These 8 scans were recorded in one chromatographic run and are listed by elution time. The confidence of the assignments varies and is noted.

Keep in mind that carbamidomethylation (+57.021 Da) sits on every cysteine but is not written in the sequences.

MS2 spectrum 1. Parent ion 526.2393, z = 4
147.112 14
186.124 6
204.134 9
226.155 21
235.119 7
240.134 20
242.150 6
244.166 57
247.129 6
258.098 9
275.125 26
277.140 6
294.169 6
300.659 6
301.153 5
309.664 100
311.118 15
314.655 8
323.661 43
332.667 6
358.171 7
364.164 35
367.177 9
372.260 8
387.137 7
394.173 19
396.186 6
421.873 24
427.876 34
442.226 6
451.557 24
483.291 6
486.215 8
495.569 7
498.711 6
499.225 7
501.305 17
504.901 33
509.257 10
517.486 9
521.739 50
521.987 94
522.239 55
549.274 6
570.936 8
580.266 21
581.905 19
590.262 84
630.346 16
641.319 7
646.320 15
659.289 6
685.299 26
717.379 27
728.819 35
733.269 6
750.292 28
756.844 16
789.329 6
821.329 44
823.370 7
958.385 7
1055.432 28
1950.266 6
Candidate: HRQSHSGEKPHACPECGK
How sure: almost certain
Fragment ions: 521.987 -> precursor-17^4, 590.262 -> y5, 522.239 -> precursor-17^4+i, 521.739 -> precursor-18^4, 821.329 -> y7, 323.661 -> b5^2, 364.164 -> y3, 728.819 -> y13^2, 427.876 -> b11^3, 504.901 -> b13^3, 750.292 -> y6, 1055.432 -> y9, 685.299 -> y12^2, 451.557 -> b12^3, 226.155 -> internal KP, 580.266 -> b15^3, 756.844 -> b13^2, 646.320 -> b5, 147.112 -> y1, 509.257 -> b4, 367.177 -> b6^2, 204.134 -> y2, 486.215 -> y13^3, 314.655 -> b5-18^2, 958.385 -> y8, 358.171 -> b6-18^2, 641.319 -> b11^2, 235.119 -> internal PH, 294.169 -> b2, 277.140 -> b2-17, 733.269 -> y6-17, 186.124 -> y2-18

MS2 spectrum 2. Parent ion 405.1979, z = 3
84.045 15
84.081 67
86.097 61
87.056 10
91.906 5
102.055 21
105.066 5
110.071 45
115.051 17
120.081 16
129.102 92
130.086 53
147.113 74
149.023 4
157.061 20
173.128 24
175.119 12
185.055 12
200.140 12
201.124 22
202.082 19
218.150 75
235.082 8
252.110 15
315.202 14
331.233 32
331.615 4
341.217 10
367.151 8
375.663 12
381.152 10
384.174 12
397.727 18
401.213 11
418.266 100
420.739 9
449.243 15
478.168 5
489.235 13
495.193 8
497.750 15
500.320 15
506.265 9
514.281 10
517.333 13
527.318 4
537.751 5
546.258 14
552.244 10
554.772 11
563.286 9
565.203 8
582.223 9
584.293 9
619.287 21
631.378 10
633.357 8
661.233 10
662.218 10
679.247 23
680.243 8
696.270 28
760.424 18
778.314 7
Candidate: SNNHENVSLAK at M+1
How sure: more likely than not
Other possibilities: SNN(+0.98)HENVSLAK - less likely
A deamidated peptide is hard to tell from a heavier isotope of the unmodified one.
Fragment ions, taking the likeliest candidate: 418.266 -> y4, 129.102 -> y1-18, 218.150 -> y2, 147.113 -> y1, 84.081 -> immonium K-17, 86.097 -> immonium L/I, 130.086 -> y1-17, 110.071 -> immonium H, 331.233 -> y3, 696.270 -> b6, 679.247 -> b6-17, 201.124 -> y2-17, 102.055 -> immonium E, 202.082 -> b2, 760.424 -> y7, 252.110 -> internal NH, 449.243 -> y8^2, 497.750 -> y9-17^2, 84.045 -> immonium E-18, 517.333 -> y5, 185.055 -> b2-17, 200.140 -> y2-18, 554.772 -> y10-17^2, 381.152 -> internal NHE, 631.378 -> y6, 87.056 -> immonium N, 563.286 -> y10^2, 506.265 -> y9^2, 582.223 -> b5, 565.203 -> b5-17, 495.193 -> internal NNHE, 778.314 -> b7-17

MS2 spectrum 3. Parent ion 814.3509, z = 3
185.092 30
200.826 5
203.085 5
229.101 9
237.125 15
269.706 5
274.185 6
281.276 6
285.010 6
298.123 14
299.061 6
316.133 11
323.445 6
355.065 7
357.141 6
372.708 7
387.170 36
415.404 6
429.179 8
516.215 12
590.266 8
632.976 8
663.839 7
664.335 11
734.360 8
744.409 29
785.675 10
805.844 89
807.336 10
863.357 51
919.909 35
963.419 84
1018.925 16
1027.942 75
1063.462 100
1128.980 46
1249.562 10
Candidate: SPMAESLDGGCSSSSEDQGERVR
How sure: highly likely
Fragment ions: 1063.462 -> y20^2, 805.844 -> y15^2, 963.419 -> y18^2, 1027.942 -> y19^2, 863.357 -> y16^2, 1128.980 -> y21^2, 387.170 -> b4, 919.909 -> y17^2, 185.092 -> b2, 744.409 -> y6, 1018.925 -> y19-18^2, 298.123 -> b3-18, 516.215 -> b5, 316.133 -> b3, 1249.562 -> y11, 229.101 -> internal PM, 429.179 -> internal PMAE, 372.708 -> y6^2, 274.185 -> y2, 203.085 -> internal MA

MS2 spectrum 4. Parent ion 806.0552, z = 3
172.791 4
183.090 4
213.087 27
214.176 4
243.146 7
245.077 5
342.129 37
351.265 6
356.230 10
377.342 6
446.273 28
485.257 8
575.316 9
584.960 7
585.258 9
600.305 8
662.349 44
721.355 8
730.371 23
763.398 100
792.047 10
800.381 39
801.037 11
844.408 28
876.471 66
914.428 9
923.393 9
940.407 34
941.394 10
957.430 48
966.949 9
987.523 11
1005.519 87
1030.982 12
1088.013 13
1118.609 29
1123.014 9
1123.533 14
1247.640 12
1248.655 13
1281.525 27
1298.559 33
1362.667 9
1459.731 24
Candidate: (+43.01)-KAIEDEGGNPDEIEITSEGNKK
How sure: almost certain
Fragment ions: 763.398 -> y7, 1005.519 -> y9, 876.471 -> y8, 957.430 -> b9, 662.349 -> y6, 800.381 -> precursor-17^3, 342.129 -> internal PDE, 940.407 -> b9-17, 1298.559 -> b12, 1118.609 -> y10, 844.408 -> y16^2, 446.273 -> y4, 213.087 -> internal PD, 1281.525 -> b12-17, 1459.731 -> y13, 730.371 -> y13^2, 1247.640 -> y11, 987.523 -> y9-18, 356.230 -> b3, 1362.667 -> y12, 575.316 -> y5, 585.258 -> b11^2, 600.305 -> b5, 243.146 -> b2, 245.077 -> internal ED

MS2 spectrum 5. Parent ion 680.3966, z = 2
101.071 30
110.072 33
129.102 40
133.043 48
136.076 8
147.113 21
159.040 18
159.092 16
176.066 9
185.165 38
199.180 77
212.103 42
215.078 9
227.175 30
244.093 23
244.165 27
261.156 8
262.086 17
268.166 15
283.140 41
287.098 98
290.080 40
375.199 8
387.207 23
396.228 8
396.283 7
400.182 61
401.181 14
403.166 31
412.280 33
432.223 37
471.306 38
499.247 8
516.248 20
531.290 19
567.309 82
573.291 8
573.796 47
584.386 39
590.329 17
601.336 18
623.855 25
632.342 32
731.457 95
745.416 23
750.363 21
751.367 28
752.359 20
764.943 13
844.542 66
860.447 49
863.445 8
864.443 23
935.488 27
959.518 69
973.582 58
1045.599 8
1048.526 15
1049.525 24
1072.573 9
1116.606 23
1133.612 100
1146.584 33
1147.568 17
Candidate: LLCELFIRAPK
How sure: almost certain
Fragment ions: 1133.612 -> y9, 731.457 -> y6, 567.309 -> y9^2, 199.180 -> a2, 844.542 -> y7, 973.582 -> y8, 133.043 -> immonium C(cam), 129.102 -> y1-18, 584.386 -> y5, 471.306 -> y4, 403.166 -> internal LCE, 227.175 -> b2, 244.165 -> y2, 623.855 -> y10^2, 387.207 -> b3, 147.113 -> y1, 516.248 -> b4, 1045.599 -> b8

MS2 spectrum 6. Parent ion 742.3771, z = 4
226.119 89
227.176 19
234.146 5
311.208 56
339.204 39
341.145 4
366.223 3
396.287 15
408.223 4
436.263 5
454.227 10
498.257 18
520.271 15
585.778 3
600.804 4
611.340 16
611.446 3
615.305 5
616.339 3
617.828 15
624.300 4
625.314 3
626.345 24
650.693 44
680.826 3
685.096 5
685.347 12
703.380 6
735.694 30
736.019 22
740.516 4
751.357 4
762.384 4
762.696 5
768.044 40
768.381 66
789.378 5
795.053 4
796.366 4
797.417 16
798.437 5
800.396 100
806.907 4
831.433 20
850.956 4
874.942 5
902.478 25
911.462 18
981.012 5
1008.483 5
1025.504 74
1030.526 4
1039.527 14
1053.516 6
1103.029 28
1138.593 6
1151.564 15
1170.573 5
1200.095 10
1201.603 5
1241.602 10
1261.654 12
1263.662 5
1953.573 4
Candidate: DLPGAIPPPMSAAHQLQAMHAQSAELQR at M+1
How sure: highly likely
Fragment ions: 800.396 -> y22^3, 226.119 -> internal PGA, 768.381 -> y21^3+i, 768.044 -> y21^3, 339.204 -> internal LPGA, 735.694 -> y20^3, 1103.029 -> y20^2, 902.478 -> y8, 831.433 -> y7, 1151.564 -> y21^2, 520.271 -> y9^2, 1039.527 -> y9, 685.347 -> y12^2, 1200.095 -> y22^2, 1241.602 -> y11, 454.227 -> b5, 703.380 -> y6, 685.096 -> y26^4, 1170.573 -> y10, 585.778 -> y10^2, 616.339 -> y5

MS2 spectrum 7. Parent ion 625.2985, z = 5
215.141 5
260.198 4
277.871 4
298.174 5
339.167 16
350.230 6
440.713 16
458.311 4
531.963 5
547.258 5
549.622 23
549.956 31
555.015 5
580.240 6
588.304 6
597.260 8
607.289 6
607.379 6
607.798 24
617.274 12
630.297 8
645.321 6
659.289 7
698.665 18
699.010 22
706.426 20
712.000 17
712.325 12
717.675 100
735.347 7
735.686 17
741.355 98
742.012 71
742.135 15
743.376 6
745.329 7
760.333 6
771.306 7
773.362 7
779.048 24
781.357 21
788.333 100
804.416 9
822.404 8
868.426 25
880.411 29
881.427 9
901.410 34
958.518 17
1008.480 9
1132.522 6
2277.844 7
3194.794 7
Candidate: (+43.01)-DGRWTELAGCTADFRNRDHDTFLAVR
How sure: highly likely
Fragment ions: 717.675 -> y18^3, 788.333 -> b6, 741.355 -> y19^3, 901.410 -> b7, 549.956 -> y13^3+i, 779.048 -> y20^3, 549.622 -> y13^3, 706.426 -> y6, 698.665 -> y17^3, 958.518 -> y8, 804.416 -> y7-17, 881.427 -> y14^2, 659.289 -> b5, 771.306 -> b6-17, 645.321 -> y16^3, 760.333 -> a6, 458.311 -> y4

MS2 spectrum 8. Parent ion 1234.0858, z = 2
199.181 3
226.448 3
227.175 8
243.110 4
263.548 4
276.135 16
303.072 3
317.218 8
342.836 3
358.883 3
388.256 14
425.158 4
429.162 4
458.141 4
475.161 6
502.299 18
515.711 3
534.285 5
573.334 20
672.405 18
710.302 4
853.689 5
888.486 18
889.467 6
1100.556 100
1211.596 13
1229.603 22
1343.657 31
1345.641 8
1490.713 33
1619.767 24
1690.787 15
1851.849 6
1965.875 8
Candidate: LIFQNCAEFNEPDSEVANAGIK at M+1
How sure: highly likely
Fragment ions: 1100.556 -> y11, 1490.713 -> y14, 1343.657 -> y13, 1619.767 -> y15, 1229.603 -> y12, 573.334 -> y6, 502.299 -> b4, 672.405 -> y7, 888.486 -> y9, 276.135 -> internal FQ, 1690.787 -> y16, 388.256 -> y4, 1211.596 -> y12-18, 227.175 -> b2, 317.218 -> y3, 475.161 -> internal NCAE, 243.110 -> internal QN, 429.162 -> internal EPDS, 199.181 -> a2

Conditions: Species: Homo sapiens. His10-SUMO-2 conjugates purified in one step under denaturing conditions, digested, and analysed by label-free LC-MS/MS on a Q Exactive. The sample: strain: U2OS; treatment: hydroxyurea; time: 2 h; extract: His10-SUMO-2 conjugate purification (denaturing). Proteolysis was carried out with trypsin. Method used for fragmentation: HCD.